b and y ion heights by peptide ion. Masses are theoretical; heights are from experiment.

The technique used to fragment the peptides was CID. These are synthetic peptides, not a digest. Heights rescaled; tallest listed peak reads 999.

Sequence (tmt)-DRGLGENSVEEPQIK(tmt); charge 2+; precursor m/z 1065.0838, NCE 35
m/z 345.197 intensité 340 <b1>; m/z 376.276 intensité 180 <y1>;
m/z 486.259 intensité 10 <b7++>; m/z 489.360 intensité 150 <y2>;
m/z 501.298 intensité 30 <b2>; m/z 529.775 intensité 10 <b8++>;
m/z 558.320 intensité 10 <b3>; m/z 579.309 intensité 30 <b9++>;
m/z 617.418 intensité 30 <y3>; m/z 671.404 intensité 40 <b4>;
m/z 708.352 intensité 60 <b11++>; m/z 714.471 intensité 759 <y4>;
m/z 728.425 intensité 60 <b5>; m/z 729.885 intensité 10 <y11++>;
m/z 756.878 intensité 40 <b12++>; m/z 786.428 intensité 30 <y12++>;
m/z 820.908 intensité 180 <b13++>; m/z 843.514 intensité 200 <y5>;
m/z 857.468 intensité 100 <b6>; m/z 877.450 intensité 60 <b14++>;
m/z 892.989 intensité 999 <y14++>; m/z 971.511 intensité 70 <b7>;
m/z 972.556 intensité 120 <y6>; m/z 1071.625 intensité 50 <y7>;
m/z 1157.611 intensité 50 <b9>; m/z 1158.657 intensité 50 <y8>;
m/z 1272.700 intensité 100 <y9>; m/z 1286.654 intensité 260 <b10>;
m/z 1401.742 intensité 10 <y10>; m/z 1415.696 intensité 549 <b11>;
m/z 1458.764 intensité 40 <y11>; m/z 1571.848 intensité 20 <y12>;
m/z 1628.869 intensité 50 <y13>; m/z 1640.808 intensité 60 <b13>;
m/z 1753.892 intensité 170 <b14>; m/z 1784.970 intensité 20 <y14>

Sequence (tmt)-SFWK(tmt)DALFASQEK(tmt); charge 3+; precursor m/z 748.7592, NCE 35
m/z 317.202 intensité 30 <b1>; m/z 376.276 intensité 310 <y1>;
m/z 464.271 intensité 30 <b2>; m/z 469.761 intensité 20 <y6++>;
m/z 504.308 intensité 40 <b4++>; m/z 505.318 intensité 110 <y2>;
m/z 526.303 intensité 30 <y7++>; m/z 561.821 intensité 999 <y8++>;
m/z 597.340 intensité 340 <b6++>; m/z 619.335 intensité 30 <y9++>;
m/z 633.377 intensité 130 <y3>; m/z 650.350 intensité 70 <b3>;
m/z 653.882 intensité 659 <b7++>; m/z 720.409 intensité 390 <y4>;
m/z 727.416 intensité 480 <b8++>; m/z 762.934 intensité 300 <b9++>;
m/z 791.446 intensité 210 <y5>; m/z 797.964 intensité 100 <y10++>;
m/z 806.450 intensité 150 <b10++>; m/z 870.480 intensité 100 <b11++>;
m/z 891.004 intensité 80 <y11++>; m/z 935.001 intensité 180 <b12++>;
m/z 938.514 intensité 210 <y6>; m/z 964.538 intensité 70 <y12++>;
m/z 1007.608 intensité 40 <b4>; m/z 1051.599 intensité 80 <y7>;
m/z 1122.635 intensité 270 <y8>; m/z 1237.663 intensité 20 <y9>;
m/z 1306.756 intensité 10 <b7>

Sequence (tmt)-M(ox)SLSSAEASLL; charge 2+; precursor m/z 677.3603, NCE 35
m/z 577.322 intensité 20 <b3>; m/z 603.335 intensité 999 <y6>;
m/z 777.399 intensité 10 <y8>; m/z 822.423 intensité 10 <b6>;
m/z 951.465 intensité 20 <b7>; m/z 1022.503 intensité 20 <b8>;
m/z 1109.535 intensité 20 <b9>

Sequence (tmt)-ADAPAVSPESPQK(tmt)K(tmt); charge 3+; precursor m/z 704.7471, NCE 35
m/z 301.207 intensité 70 <b1>; m/z 367.270 intensité 30 <y2++>;
m/z 376.276 intensité 130 <y1>; m/z 416.234 intensité 729 <b2>;
m/z 431.300 intensité 30 <y3++>; m/z 479.826 intensité 490 <y4++>;
m/z 487.271 intensité 340 <b3>; m/z 523.342 intensité 729 <y5++>;
m/z 584.324 intensité 40 <b4>; m/z 587.863 intensité 40 <y6++>;
m/z 636.390 intensité 649 <y7++>; m/z 655.361 intensité 300 <b5>;
m/z 679.906 intensité 390 <y8++>; m/z 729.440 intensité 90 <y9++>;
m/z 733.534 intensité 50 <y2>; m/z 754.430 intensité 350 <b6>;
m/z 764.959 intensité 60 <y10++>; m/z 813.485 intensité 799 <y11++>;
m/z 841.462 intensité 410 <b7>; m/z 849.004 intensité 999 <y12++>;
m/z 861.592 intensité 50 <y3>; m/z 868.983 intensité 160 <b13++>;
m/z 906.517 intensité 160 <y13++>; m/z 958.645 intensité 290 <y4>;
m/z 1045.677 intensité 100 <y5>; m/z 1067.557 intensité 260 <b9>;
m/z 1154.589 intensité 80 <b10>; m/z 1174.720 intensité 30 <y6>;
m/z 1271.772 intensité 170 <y7>; m/z 1358.804 intensité 90 <y8>;
m/z 1379.700 intensité 10 <b12>; m/z 1457.873 intensité 10 <y9>